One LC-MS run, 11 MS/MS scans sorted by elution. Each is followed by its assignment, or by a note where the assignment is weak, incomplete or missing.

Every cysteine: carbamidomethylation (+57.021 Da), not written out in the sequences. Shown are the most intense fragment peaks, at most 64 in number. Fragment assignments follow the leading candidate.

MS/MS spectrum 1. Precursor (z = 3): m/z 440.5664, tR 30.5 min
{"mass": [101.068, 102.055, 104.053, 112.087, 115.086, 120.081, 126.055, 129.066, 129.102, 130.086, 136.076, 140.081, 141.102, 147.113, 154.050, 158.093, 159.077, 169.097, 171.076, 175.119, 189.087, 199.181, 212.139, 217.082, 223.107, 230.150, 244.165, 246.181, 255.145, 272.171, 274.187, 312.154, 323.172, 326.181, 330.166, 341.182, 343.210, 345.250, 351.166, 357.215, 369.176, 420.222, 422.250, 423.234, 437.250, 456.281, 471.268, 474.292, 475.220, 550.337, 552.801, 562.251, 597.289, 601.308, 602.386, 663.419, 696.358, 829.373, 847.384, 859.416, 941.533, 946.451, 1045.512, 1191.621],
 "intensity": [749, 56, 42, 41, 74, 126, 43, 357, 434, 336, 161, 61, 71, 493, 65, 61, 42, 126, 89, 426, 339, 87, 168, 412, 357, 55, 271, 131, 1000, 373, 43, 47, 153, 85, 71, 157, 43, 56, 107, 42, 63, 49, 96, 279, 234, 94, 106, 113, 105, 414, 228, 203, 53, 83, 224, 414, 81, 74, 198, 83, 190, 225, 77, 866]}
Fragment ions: 1191.621 is y10; 147.113 is y1; 129.102 is y1-H2O; 129.066 is b2; 130.086 is y1-NH3; 552.801 is y9 2+; 602.386 is y5; 941.533 is y8; 136.076 is imm(Y); 246.181 is y2; 474.292 is y4; 471.268 is y8 2+; 456.281 is y4-H2O; 829.373 is b8-NH3; 345.250 is y3; 102.055 is imm(E); 357.215 is internal-KEV
Matches: {"GASYD[Dehydrated]EIKEVVK": 0.80, "GASYDE[Dehydrated]IKEVVK": 0.10}
The site of the modification is ambiguous.
Source protein: Glyceraldehyde-3-phosphate dehydrogenase (GPD, Q8WZN0) | Organism: Sordaria macrospora

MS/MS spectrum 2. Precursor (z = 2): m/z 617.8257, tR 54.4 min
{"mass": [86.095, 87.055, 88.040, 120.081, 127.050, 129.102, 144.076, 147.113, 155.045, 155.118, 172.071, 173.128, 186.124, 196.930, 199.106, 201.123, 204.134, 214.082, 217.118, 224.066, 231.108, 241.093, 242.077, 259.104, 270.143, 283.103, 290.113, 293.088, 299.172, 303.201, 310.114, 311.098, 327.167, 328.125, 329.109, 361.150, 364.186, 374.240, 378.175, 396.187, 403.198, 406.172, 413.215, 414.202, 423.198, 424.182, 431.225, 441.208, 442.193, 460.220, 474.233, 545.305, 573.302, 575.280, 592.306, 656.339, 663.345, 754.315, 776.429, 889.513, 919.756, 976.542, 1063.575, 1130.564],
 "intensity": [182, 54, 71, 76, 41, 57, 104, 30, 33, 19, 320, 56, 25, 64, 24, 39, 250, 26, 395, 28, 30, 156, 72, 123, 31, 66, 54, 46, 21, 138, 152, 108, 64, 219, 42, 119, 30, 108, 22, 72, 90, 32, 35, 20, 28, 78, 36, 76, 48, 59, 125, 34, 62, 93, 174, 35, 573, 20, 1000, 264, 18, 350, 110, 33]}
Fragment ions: 776.429 is y7; 663.345 is y6; 976.542 is y9; 172.071 is b2; 889.513 is y8; 204.134 is y2; 328.125 is b4-H2O; 86.095 is imm(L/I); 592.306 is y5; 241.093 is b3-H2O; 303.201 is y3; 474.233 is internal-IAW[Dioxidation]A; 259.104 is b3; 361.150 is internal-AW[Dioxidation]A; 1063.575 is y10; 374.240 is y4; 144.076 is a2; 575.280 is y5-NH3; 403.198 is internal-IAW[Dioxidation]; 441.208 is b5-H2O; 242.077 is b3-NH3; 460.220 is internal-AW[Dioxidation]AV; 129.102 is y1-H2O; 173.128 is internal-SI-CO; 290.113 is internal-AW[Dioxidation]; 87.055 is a1; 442.193 is b5-NH3; 329.109 is b4-NH3; 201.123 is internal-SI; 155.045 is b2-NH3; 147.113 is y1; 231.108 is a3; 186.124 is y2-H2O
Matches: {"NGSSIIAW[Dioxidation]AVGK": 0.90}
Formula: C54H87N15O18 | Source protein: Vacuolar aminopeptidase 1 (SMACR_04402, A0A8S8ZKZ4) | Organism: Sordaria macrospora | Residues whose order the peaks leave open: N1-G2

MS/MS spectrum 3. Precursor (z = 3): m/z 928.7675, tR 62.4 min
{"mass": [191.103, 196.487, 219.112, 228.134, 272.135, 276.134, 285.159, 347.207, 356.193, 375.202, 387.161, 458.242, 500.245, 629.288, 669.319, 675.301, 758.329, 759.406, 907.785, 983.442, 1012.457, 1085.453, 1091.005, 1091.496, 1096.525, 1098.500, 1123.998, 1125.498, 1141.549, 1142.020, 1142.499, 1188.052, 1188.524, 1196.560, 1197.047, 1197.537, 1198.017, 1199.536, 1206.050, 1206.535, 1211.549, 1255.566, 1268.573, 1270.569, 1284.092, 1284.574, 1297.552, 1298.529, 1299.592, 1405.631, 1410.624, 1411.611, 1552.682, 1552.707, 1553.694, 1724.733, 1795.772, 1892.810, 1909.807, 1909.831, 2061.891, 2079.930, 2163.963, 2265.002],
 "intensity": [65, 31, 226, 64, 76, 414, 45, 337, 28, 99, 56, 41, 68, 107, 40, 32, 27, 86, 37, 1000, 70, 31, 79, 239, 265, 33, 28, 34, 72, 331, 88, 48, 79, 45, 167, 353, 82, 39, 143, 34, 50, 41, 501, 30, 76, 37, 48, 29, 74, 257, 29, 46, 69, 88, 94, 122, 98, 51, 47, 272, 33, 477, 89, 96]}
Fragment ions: 983.442 is y8; 1268.573 is y11; 2079.930 is y19; 276.134 is b3; 347.207 is a4; 1909.831 is y17; 1096.525 is y9; 1405.631 is y12; 219.112 is b2; 1724.733 is y15; 629.288 is y5; 375.202 is b4; 1795.772 is y16; 2265.002 is y21-NH3; 2163.963 is y20-NH3; 1552.707 is y13; 272.135 is y2; 500.245 is y4; 228.134 is internal-VQ; 387.161 is y3; 1892.810 is y17-NH3; 1211.549 is y10; 356.193 is internal-AGVQ; 758.329 is y6
Matches: {"FAGVQTTGLNAGDFHGDIPQEEIDD[Dehydrated]R": 0.80, "FAGVQTTGLNAGDFHGDIPQEEID[Dehydrated]DR": 0.05}
The site of the modification is ambiguous.
Source protein: DCG1 protein (SMACR_06924, A0A8S8ZVU8) | Organism: Sordaria macrospora

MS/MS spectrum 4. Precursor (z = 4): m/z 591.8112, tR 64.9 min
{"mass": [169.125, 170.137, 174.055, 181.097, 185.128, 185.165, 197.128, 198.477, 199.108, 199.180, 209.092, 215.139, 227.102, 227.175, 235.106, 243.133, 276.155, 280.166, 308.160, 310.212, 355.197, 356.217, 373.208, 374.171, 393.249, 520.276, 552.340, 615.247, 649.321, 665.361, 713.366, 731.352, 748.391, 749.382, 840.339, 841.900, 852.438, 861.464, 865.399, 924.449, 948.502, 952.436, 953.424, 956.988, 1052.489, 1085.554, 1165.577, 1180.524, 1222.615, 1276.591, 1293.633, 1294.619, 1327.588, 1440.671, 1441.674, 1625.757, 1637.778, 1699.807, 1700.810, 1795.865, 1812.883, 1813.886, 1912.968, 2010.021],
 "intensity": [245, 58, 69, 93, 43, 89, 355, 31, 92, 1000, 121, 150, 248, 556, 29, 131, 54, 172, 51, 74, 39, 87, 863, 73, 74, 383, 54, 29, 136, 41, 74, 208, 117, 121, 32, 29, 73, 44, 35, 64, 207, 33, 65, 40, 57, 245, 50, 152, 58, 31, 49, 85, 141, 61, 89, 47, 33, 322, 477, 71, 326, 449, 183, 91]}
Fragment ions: 199.180 is a2; 373.208 is y3; 227.175 is b2; 1700.810 is y14 13C; 1813.886 is y15 13C; 520.276 is y4; 197.128 is internal-PV; 1812.883 is y15; 1699.807 is y14; 227.102 is internal-EP; 1085.554 is y9; 731.352 is y6-NH3; 948.502 is y8; 215.139 is internal-LE-CO; 649.321 is y5; 243.133 is internal-LE; 209.092 is internal-EP-H2O; 748.391 is y6; 199.108 is internal-EP-CO; 356.217 is b3; 310.212 is internal-PVL; 713.366 is y18 3+; 374.171 is internal-EFP; 1795.865 is y15-NH3; 1222.615 is y10; 552.340 is b5; 276.155 is y2; 1625.757 is y13-NH3; 861.464 is y7; 355.197 is y3-H2O; 841.900 is y14-NH3 2+
Matches: {"ILEPVLGW[Dioxidation]TTHHSIVEFPEK": 0.85}
Formula: C110H166N26O32 | Source protein: Xylosidase/arabinosidase (SMACR_06817, A0A8S8ZLJ4) | Organism: Sordaria macrospora | Residues whose order the peaks leave open: P4-V5, G7-T10, E19-K20

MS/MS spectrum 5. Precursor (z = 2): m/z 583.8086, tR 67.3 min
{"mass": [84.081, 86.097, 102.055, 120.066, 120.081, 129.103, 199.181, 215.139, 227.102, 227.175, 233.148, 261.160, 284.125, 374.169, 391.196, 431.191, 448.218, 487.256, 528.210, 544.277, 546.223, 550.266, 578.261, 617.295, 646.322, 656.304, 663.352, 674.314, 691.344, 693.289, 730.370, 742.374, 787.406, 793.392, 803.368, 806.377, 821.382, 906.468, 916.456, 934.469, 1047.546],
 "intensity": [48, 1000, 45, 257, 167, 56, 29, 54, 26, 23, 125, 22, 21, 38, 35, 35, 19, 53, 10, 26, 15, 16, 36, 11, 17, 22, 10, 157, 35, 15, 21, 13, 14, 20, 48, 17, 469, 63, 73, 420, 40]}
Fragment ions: 86.097 is imm(L/I); 821.382 is b7; 934.469 is b8; 120.066 is y1; 120.081 is imm(F); 674.314 is b6; 233.148 is y2; 916.456 is b8-H2O; 906.468 is a8; 215.139 is y2-H2O; 487.256 is internal-PEFL; 84.081 is imm(K-NH3); 803.368 is b7-H2O; 102.055 is y1-H2O; 1047.546 is b9; 374.169 is b3-NH3; 391.196 is b3; 431.191 is b4-NH3; 199.181 is internal-LI-CO; 227.102 is b2-NH3; 227.175 is internal-LI; 261.160 is internal-FL; 656.304 is b6-H2O; 284.125 is internal-GPE; 793.392 is a7; 448.218 is b4; 646.322 is a6
Matches: {"KDFGPEFLIT": 0.99}
Formula: C56H83N11O16 | Source protein: GH18 domain-containing protein (SMACR_12618, A0A8S8ZSP3) | Organism: Sordaria macrospora | Residues whose order the peaks leave open: K1-F3, P5-E6

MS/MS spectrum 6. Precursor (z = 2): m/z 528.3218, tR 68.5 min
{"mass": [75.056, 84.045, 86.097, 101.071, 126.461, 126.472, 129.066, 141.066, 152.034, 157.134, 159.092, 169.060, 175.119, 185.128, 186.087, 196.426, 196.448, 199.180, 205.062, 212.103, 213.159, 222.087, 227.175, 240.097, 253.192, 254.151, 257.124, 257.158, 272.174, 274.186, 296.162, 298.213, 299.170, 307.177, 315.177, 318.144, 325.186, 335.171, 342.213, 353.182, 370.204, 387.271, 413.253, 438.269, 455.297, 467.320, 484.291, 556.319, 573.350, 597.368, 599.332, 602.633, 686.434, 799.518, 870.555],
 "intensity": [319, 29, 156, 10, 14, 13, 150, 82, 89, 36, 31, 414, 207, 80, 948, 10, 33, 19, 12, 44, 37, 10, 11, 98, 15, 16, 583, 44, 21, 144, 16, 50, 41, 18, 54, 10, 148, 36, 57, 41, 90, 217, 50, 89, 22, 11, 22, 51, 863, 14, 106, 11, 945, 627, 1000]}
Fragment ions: 870.555 is y7; 186.087 is b2; 686.434 is y5; 573.350 is y4; 799.518 is y6; 257.124 is b3; 169.060 is b2-NH3; 387.271 is y3; 175.119 is y1; 86.097 is imm(L/I); 274.186 is y2; 240.097 is b3-NH3; 370.204 is b4; 185.128 is internal-AL; 342.213 is a4; 556.319 is y4-NH3; 413.253 is internal-LLW; 298.213 is internal-ALL; 257.158 is y2-NH3; 353.182 is b4-NH3; 213.159 is internal-LV; 157.134 is internal-AL-CO; 159.092 is imm(W); 84.045 is imm(Q-NH3); 484.291 is internal-ALLW; 199.180 is internal-LL-CO; 227.175 is internal-LL; 101.071 is imm(Q)
Matches: {"GQALLWLVR": 0.99}
Formula: C50H82N14O11 | Source protein: Glycolipid transfer protein domain-containing protein (SMACR_01205, A0A8S8ZVZ2) | Organism: Sordaria macrospora | Residues whose order the peaks leave open: G1-Q2

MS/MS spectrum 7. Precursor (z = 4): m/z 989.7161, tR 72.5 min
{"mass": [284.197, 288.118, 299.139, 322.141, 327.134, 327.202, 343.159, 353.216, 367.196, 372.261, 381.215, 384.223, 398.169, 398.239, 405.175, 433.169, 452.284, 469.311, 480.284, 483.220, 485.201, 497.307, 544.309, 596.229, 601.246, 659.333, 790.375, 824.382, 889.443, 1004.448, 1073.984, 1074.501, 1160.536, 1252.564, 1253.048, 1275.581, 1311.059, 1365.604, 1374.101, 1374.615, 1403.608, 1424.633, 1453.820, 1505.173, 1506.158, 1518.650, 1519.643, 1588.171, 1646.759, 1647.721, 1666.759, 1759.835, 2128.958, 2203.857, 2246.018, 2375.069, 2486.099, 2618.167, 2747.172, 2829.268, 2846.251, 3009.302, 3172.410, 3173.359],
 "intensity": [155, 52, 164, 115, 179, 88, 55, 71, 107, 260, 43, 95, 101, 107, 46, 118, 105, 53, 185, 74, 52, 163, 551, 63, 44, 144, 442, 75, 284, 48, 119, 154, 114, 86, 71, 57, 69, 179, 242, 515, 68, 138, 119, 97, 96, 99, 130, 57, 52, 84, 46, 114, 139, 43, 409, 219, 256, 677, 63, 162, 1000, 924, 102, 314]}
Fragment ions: 2846.251 is y25; 3009.302 is y26; 2618.167 is y23; 544.309 is y5; 790.375 is y7; 2246.018 is y20; 889.443 is y8; 372.261 is y3; 2486.099 is y22-NH3; 1374.101 is y24 2+; 2375.069 is y21; 480.284 is b5-NH3; 1365.604 is y24-NH3 2+; 327.134 is internal-YY; 299.139 is internal-YY-CO; 497.307 is b5; 2829.268 is y25-NH3; 284.197 is b3; 659.333 is y6; 2128.958 is y19-H2O; 1519.643 is y14 13C; 1073.984 is y19 2+; 322.141 is internal-SAY; 1759.835 is y16; 398.239 is b4; 3172.410 is y27; 398.169 is internal-AYY; 1518.650 is y14; 1505.173 is y26 2+; 327.202 is internal-LNV; 2747.172 is y24; 343.159 is internal-NVE; 469.311 is a5; 485.201 is internal-SAYY; 1646.759 is y15; 288.118 is internal-ESA; 381.215 is b4-NH3
Matches: {"GILNVESAYYVEDQEVEEEIKDENGDVVMDGDKPK": 0.99}
Formula: C169H263N41O66S | Source protein: Heat shock protein Hsp88 (SMACR_01721, A0A8S8ZYJ1) | Organism: Sordaria macrospora | Residues whose order the peaks leave open: G1-L3, E6-A8, D13-Q14, D22-V27, G31-D32, K33-K35

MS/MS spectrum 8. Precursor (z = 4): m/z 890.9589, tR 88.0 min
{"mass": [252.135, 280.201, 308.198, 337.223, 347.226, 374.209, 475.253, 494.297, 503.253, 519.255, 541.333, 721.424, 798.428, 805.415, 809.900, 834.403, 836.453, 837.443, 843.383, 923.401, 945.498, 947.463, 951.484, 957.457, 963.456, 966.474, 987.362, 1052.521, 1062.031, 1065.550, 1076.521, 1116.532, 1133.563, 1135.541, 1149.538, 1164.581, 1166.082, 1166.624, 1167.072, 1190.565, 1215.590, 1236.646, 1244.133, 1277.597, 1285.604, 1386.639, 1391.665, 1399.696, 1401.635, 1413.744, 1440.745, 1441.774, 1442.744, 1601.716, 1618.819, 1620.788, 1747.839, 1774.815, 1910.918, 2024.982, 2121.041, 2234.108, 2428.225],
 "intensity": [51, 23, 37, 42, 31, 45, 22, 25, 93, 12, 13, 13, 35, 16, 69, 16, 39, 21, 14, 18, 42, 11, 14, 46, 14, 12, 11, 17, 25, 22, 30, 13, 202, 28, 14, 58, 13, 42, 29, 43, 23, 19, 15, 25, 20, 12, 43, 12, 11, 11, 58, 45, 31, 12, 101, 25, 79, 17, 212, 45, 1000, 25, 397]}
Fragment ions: 2121.041 is y18; 2428.225 is y21; 1910.918 is y16; 1133.563 is b10; 1618.819 is y14; 1747.839 is y15; 809.900 is y14 2+; 1164.581 is y10; 1440.745 is b13; 252.135 is internal-GPP; 374.209 is internal-PLY; 1391.665 is y12-NH3; 1190.565 is b21-NH3 2+; 945.498 is b8; 836.453 is y7; 798.428 is b7; 347.226 is y3; 1076.521 is b9; 494.297 is y4; 2234.108 is y19; 1052.521 is y18-NH3 2+; 951.484 is y8; 541.333 is b5; 1166.082 is y20 2+; 721.424 is y6; 1116.532 is b10-NH3; 947.463 is b25 3+
Matches: {"LGKIEEQFMGPPIPLYEPLEDGRN[Deamidated]DNIFISK": 0.95}
Formula: C162H250N38O50S | Source protein: Rab GDP dissociation inhibitor (SMACR_01701, A0A8S9A132) | Organism: Sordaria macrospora | Residues whose order the peaks leave open: L1-E5, E6-Q7, P14-L15, P18-D21, G22-R23, N26-I27, I29-K31

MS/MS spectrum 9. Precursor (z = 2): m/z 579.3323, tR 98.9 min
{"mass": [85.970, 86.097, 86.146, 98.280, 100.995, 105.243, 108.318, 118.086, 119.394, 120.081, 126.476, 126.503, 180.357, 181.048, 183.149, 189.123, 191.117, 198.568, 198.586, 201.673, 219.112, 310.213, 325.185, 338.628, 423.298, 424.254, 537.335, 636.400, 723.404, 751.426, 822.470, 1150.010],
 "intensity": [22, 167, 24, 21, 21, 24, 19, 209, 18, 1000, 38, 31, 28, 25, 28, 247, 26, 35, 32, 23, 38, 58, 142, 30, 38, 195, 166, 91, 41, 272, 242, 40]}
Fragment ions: 120.081 is imm(F); 751.426 is b7; 189.123 is y2; 822.470 is b8; 118.086 is y1; 424.254 is b4; 86.097 is imm(L/I); 537.335 is b5; 325.185 is b3; 636.400 is b6; 310.213 is internal-PIV; 219.112 is internal-AF; 191.117 is internal-AF-CO
Matches: {"NPIVIVDAFAV": 0.99}
Formula: C55H88N12O15 | Source protein: Thioredoxin domain-containing protein (SMACR_04684, A0A8S8ZNI7) | Organism: Sordaria macrospora | Residues whose order the peaks leave open: N1-I3

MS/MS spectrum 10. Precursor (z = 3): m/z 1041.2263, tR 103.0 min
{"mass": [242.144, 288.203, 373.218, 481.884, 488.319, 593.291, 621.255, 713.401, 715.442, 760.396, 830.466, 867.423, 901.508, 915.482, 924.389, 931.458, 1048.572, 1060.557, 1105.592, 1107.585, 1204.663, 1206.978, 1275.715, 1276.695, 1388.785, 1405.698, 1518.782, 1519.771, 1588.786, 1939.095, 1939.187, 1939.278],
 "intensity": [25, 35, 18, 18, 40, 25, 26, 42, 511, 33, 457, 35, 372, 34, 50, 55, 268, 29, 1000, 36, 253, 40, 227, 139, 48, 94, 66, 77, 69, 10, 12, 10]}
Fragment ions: 1105.592 is y11; 715.442 is y7; 830.466 is y8; 901.508 is y9; 1048.572 is y10; 1204.663 is y12; 1275.715 is y13; 1405.698 is b13; 1588.786 is b15-NH3; 1518.782 is b14; 1388.785 is y14; 488.319 is y4; 288.203 is y2; 915.482 is b17-NH3 2+; 373.218 is b3
Matches: {"KPFPISAFTATEDLSQLAVGFAN[Deamidated]GAVTVIR": 0.90}
Formula: C143H225N35O43 | Source protein: E3 ubiquitin-protein ligase PEP5 (SMACR_04158, A0A8S8ZQ59) | Organism: Sordaria macrospora | Residues whose order the peaks leave open: K1-F3, P4-D13, S15-Q16, G24-V26, T27-V28, I29-R30

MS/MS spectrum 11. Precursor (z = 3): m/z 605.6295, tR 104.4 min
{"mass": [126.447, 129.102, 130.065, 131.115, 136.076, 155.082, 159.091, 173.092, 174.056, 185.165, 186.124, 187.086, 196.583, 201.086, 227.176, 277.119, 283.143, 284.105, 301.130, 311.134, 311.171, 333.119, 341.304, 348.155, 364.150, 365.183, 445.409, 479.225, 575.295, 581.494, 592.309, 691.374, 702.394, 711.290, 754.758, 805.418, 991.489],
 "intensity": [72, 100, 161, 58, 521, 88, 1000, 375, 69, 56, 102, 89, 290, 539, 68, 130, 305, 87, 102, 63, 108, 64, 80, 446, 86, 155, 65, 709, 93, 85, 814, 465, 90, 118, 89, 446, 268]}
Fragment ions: 159.091 is imm(W); 592.309 is y4; 479.225 is y3; 201.086 is b2; 136.076 is imm(Y); 691.374 is y5; 348.155 is y2-NH3; 805.418 is y6; 173.092 is a2; 991.489 is y7; 365.183 is y2; 277.119 is internal-FE; 711.290 is b6; 301.130 is internal-WN; 129.102 is y1-H2O; 364.150 is b3; 333.119 is internal-NW[Dioxidation]
Matches: {"AEYFEAIWNVINW[Dioxidation]K": 0.90}
Formula: C87H119N19O24 | Source protein: Superoxide dismutase (SMACR_05700, A0A8S8ZSY2) | Organism: Sordaria macrospora | Residues whose order the peaks leave open: A1-E2, F4-A6, W13-K14

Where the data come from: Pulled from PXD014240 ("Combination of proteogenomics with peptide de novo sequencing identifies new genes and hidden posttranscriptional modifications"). Sample: Sordaria macrospora. The proteins underwent trypsin digestion.